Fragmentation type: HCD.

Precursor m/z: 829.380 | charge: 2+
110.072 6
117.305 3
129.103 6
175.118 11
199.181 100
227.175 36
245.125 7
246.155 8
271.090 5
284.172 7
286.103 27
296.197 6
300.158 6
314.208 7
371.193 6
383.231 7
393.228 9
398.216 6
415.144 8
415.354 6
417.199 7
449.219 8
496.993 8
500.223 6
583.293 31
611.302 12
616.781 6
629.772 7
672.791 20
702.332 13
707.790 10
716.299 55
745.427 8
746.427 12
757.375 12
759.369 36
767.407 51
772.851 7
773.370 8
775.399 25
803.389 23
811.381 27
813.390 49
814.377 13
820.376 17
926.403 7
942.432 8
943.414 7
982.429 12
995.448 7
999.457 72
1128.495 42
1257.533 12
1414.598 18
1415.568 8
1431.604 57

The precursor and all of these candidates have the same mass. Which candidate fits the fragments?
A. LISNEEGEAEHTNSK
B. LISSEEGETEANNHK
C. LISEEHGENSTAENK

Choice B, LISSEEGETEANNHK. Count the b and y ions that match: 6 for A, 15 for B and 6 for C.

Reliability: probable
Peak assignments:
- Imm-H, 110.072
- y1-H2O, 129.103
- a2, 199.181
- b2, 227.175
- y2, 284.172
- b3-H2O, 296.197
- b3, 314.208
- b4-H2O, 383.231
- y3, 398.216
- ISSE internal, 417.199
- y9^2, 500.223
- y5, 583.293
- y12^2, 672.791
- y13-NH3^2, 707.790
- y13^2, 716.299
- y14^2, 772.851
- y7, 813.390
- precursor-H2O^2, 820.376
- y8, 942.432
- y9-NH3, 982.429
- y9, 999.457
- y10, 1128.495
- y11, 1257.533
- y13-NH3, 1414.598
- y13, 1431.604